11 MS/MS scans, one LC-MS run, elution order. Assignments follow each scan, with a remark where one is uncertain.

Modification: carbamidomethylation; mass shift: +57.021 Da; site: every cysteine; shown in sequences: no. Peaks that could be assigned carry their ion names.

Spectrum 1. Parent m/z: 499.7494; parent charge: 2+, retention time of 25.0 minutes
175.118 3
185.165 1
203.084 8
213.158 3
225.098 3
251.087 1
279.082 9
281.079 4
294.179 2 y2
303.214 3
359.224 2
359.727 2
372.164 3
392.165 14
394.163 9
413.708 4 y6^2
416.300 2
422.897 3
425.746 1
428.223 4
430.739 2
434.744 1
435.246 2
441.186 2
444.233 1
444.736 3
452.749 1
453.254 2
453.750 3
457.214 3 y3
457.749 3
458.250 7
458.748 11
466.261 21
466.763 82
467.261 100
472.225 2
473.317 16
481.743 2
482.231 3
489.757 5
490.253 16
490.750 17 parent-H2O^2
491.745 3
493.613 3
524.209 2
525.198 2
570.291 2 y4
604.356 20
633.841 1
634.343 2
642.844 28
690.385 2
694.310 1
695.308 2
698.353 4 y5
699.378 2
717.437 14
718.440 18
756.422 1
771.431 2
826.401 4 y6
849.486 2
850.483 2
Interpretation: ATQQLM[+31.9898]FK - 0.40; or anything else - 0.60
Precursor neutral mass: 997.484 Da

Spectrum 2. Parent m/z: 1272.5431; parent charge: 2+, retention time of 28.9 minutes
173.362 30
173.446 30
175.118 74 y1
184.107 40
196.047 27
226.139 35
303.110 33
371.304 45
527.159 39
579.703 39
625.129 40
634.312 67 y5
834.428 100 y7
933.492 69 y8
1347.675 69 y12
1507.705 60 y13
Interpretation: TGSVDEWM[+15.9949]DCGNKDVTVE[+14.0157]TNTR - 0.30; or TGSVDEW[+15.9949]MDCGNKDVTVE[+14.0157]TNTR - 0.05; or anything else - 0.65
The doubt is over which residue is modified.
Precursor neutral mass: 2543.072 Da

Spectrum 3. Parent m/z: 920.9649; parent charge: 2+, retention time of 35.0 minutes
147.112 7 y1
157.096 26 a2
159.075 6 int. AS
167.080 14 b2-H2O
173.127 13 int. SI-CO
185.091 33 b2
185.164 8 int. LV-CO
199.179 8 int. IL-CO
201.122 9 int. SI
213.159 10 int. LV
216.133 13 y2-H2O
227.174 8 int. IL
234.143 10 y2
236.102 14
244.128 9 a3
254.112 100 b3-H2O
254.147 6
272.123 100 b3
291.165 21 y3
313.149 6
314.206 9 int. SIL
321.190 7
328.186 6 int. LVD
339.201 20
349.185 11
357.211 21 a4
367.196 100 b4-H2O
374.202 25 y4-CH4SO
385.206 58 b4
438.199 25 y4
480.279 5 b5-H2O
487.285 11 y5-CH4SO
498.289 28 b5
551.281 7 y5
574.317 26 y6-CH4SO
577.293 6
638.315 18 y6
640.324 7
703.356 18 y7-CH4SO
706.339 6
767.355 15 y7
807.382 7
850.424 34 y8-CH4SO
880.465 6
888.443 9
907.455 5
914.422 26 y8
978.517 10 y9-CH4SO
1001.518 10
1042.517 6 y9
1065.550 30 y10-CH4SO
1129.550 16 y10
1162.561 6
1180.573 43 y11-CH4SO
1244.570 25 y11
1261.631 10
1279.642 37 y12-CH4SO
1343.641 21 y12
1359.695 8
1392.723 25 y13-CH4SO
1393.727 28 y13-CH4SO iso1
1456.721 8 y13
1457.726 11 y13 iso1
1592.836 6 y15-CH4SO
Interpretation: [+42.0106]-AASILVDSKFESIM[+15.9949]GSK - 0.90
PTMs: acetylation on the N-terminus and oxidation on M14 | Molecular formula: C80H133N19O28S | Taxon: Flavobacterium johnsoniae | Precursor neutral mass: 1839.915 Da

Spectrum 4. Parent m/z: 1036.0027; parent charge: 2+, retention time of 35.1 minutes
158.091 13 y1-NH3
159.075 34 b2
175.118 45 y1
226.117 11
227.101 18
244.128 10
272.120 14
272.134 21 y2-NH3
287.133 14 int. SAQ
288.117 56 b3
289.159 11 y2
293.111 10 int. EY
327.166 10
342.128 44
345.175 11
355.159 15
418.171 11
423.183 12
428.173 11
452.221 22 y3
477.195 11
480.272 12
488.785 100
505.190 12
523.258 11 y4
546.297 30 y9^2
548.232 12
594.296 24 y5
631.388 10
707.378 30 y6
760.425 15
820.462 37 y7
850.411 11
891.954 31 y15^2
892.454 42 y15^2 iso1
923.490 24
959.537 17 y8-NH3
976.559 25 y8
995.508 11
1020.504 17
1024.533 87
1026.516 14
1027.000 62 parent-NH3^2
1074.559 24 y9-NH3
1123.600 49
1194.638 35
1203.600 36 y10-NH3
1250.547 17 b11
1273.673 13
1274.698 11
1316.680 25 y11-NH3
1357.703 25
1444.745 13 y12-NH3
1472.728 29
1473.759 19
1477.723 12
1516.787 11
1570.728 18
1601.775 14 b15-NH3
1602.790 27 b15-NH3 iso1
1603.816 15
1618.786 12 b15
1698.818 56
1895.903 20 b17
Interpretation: SAEYSAQIEDRLLAAYNR isolated at M+1 - 0.85; or anything else - 0.15
PTMs: none | Molecular formula: C89H140N26O31 | Taxon: Flavobacterium johnsoniae | Precursor neutral mass: 2069.991 Da (M+1 peak)

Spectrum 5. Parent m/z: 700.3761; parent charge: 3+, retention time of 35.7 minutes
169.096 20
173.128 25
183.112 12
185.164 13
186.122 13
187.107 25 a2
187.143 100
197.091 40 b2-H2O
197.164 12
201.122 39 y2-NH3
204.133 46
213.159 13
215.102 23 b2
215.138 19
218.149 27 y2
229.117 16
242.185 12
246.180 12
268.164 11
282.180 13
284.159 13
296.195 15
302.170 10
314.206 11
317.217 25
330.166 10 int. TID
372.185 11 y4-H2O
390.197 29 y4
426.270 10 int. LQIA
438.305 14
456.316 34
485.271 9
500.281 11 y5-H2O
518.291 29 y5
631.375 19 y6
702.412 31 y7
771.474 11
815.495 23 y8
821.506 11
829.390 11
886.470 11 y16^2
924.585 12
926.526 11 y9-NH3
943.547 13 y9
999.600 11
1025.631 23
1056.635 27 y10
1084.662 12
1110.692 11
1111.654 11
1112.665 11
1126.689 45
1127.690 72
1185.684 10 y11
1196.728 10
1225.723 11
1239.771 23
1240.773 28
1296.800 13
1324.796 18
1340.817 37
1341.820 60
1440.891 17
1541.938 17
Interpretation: [+42.0106]-ATIDLDDKELQIAIKGDAK - 0.85; or anything else - 0.15
PTMs: acetylation on the N-terminus | Molecular formula: C91H155N23O33 | Taxon: Flavobacterium johnsoniae | Precursor neutral mass: 2098.106 Da

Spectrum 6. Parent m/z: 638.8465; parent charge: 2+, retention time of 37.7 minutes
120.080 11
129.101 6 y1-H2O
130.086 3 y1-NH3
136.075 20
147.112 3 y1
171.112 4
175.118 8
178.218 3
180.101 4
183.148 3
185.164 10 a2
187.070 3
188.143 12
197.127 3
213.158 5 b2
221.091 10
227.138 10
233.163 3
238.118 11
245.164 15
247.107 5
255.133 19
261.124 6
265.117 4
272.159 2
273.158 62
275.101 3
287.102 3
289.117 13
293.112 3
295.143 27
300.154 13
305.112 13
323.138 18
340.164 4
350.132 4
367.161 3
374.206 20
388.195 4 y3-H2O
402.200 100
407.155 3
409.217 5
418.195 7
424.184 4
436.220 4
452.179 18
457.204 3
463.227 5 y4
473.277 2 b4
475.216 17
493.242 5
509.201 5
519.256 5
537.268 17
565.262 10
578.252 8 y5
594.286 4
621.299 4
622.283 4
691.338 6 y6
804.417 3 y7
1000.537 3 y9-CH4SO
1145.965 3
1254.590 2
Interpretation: VILM[+15.9949]ILDGW[+15.9949]GK - 0.40; or anything else - 0.60
Precursor neutral mass: 1275.678 Da

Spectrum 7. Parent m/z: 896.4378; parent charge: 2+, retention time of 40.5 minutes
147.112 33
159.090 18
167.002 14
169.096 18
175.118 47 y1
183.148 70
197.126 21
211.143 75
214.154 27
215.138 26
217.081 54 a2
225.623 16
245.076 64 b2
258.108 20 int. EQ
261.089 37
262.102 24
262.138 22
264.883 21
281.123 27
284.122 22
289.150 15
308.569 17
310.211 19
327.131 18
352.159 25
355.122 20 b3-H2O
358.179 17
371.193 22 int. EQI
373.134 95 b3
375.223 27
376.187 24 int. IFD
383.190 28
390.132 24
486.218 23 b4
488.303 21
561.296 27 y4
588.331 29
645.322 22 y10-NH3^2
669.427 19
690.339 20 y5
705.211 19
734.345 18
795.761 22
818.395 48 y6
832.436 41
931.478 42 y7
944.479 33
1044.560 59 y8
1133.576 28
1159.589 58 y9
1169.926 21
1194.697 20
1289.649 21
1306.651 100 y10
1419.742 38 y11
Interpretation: DEQIFDLIQEE[+14.0157]KDR - 0.80; or DEQIFDLIQEEKD[+14.0157]R - 0.05; or anything else - 0.15
The doubt is over which residue is modified.
Taxon: Flavobacterium johnsoniae | Precursor neutral mass: 1790.861 Da

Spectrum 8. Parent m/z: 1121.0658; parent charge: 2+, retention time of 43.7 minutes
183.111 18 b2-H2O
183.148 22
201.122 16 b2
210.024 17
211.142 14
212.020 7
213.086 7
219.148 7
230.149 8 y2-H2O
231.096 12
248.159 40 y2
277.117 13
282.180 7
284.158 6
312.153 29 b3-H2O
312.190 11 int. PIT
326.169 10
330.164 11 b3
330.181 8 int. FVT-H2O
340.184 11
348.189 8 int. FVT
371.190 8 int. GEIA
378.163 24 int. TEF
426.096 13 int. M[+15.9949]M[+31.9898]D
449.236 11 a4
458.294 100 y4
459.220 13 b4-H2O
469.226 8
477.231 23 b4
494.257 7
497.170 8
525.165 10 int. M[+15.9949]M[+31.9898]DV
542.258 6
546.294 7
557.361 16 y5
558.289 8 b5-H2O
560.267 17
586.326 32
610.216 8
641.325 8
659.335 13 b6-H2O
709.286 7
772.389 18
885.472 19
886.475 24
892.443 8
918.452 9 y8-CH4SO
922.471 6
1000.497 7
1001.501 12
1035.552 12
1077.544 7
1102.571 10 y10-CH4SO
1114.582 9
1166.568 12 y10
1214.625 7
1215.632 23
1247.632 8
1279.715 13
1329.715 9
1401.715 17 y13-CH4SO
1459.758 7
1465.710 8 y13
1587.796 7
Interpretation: VTEFVTVGEIAIM[+15.9949]M[+31.9898]DVPITK - 0.40; or anything else - 0.60
Precursor neutral mass: 2240.117 Da

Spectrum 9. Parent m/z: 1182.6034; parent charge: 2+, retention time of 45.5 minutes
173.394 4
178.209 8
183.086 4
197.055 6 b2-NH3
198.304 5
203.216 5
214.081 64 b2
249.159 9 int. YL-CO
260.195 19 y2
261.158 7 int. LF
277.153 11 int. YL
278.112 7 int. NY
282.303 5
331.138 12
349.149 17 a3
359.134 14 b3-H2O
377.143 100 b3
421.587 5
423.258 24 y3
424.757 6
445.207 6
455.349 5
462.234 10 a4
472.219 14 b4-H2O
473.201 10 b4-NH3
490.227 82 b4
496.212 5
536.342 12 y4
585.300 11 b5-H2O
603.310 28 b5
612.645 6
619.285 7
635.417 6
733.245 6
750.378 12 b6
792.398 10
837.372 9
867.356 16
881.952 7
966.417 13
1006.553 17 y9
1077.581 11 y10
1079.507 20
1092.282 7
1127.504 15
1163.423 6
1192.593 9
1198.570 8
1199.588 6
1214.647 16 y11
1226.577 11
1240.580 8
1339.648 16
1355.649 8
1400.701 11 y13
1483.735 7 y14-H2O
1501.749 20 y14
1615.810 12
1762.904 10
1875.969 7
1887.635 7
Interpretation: [+42.0106]-GNYLLFLTADHAGAENVIYLK - 0.85; or anything else - 0.15
PTMs: acetylation on the N-terminus | Molecular formula: C110H166N26O32 | Taxon: Flavobacterium johnsoniae | Precursor neutral mass: 2363.192 Da

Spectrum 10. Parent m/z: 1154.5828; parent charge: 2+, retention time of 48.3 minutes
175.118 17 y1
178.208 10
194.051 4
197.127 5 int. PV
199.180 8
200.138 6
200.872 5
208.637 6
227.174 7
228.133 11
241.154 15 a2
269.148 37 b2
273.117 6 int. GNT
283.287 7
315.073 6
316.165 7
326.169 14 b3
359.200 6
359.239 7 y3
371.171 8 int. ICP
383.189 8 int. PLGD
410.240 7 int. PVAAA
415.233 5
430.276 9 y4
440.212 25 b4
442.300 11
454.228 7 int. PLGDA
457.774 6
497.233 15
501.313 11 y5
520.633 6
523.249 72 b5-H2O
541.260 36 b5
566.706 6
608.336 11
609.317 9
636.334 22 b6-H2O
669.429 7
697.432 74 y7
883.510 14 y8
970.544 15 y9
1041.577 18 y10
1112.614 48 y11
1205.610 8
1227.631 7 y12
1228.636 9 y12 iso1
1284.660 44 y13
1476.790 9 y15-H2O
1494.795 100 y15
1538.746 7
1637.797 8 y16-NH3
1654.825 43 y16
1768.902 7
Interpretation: [+26.0157]-IEGNTICPLGDAASWPVAAAIR - 0.90
PTMs: an acetaldehyde adduct on the N-terminus | Taxon: Flavobacterium johnsoniae | Precursor neutral mass: 2307.151 Da

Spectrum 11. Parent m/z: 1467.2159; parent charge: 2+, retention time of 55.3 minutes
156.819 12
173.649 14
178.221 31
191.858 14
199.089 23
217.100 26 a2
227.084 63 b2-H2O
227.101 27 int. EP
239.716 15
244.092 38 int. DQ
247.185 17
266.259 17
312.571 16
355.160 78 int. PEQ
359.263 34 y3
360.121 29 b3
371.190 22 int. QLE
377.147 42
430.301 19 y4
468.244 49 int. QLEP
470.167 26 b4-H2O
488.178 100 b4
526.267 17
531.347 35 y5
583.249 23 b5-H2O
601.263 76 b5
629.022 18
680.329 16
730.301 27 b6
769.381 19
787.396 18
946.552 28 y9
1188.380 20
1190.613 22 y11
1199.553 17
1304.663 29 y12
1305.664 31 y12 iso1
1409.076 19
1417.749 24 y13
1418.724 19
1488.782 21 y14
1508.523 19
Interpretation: [+42.0106]-AMDQLEPEQLFTAINEDTNSITAIVK - 0.40; or anything else - 0.60
Precursor neutral mass: 2932.417 Da

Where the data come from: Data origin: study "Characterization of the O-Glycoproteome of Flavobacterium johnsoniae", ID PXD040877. Sample organism: Flavobacterium johnsoniae UW101. Sample details: strain: UW101; material: soluble fraction; extract: SDS-PAGE gel bands, trypsin digest. Digested with trypsin. Tandem mass spectra were obtained on Orbitrap Fusion Lumos.